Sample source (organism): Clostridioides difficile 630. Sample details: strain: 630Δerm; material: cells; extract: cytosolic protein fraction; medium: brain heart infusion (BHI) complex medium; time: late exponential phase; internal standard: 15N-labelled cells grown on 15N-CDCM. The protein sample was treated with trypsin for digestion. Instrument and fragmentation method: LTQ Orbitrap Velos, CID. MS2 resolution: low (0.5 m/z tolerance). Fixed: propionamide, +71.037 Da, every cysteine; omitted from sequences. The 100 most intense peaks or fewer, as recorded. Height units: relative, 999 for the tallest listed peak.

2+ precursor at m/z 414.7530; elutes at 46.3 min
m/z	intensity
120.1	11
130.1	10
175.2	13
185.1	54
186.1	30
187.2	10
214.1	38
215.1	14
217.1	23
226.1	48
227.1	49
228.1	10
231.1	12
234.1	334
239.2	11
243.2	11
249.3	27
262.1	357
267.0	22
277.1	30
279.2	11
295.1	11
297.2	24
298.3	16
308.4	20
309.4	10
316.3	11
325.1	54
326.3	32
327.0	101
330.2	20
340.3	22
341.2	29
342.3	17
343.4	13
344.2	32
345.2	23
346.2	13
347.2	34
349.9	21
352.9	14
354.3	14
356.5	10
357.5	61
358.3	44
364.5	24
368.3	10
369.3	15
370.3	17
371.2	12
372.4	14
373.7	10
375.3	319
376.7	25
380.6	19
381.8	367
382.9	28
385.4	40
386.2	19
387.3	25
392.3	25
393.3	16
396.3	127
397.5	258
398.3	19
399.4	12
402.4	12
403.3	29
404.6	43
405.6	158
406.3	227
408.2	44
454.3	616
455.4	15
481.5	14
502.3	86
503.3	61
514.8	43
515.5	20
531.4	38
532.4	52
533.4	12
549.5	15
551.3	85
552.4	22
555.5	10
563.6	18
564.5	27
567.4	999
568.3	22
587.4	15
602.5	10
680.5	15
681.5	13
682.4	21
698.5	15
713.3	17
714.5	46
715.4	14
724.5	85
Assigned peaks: 234.1 a(2) | 262.1 b(2) | 347.2 a(3) | 375.3 b(3) | 405.6 precursor-H2O^2 | 454.3 y(4) | 455.4 y(4) M+1 | 551.3 b(5)-H2O | 567.4 y(5) | 568.3 y(5) M+1 | 682.4 b(6) | 714.5 y(6) | 715.4 y(6) M+1
Possible sequences:
1) NFIPPIK: 98%
Formula: C41H65N9O9
Calculated mass: 827.4905 Da
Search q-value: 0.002
From protein: Oxidoreductase (CD630_16230, Q186H7)
Protein positions: 563-569
Organism: Clostridioides difficile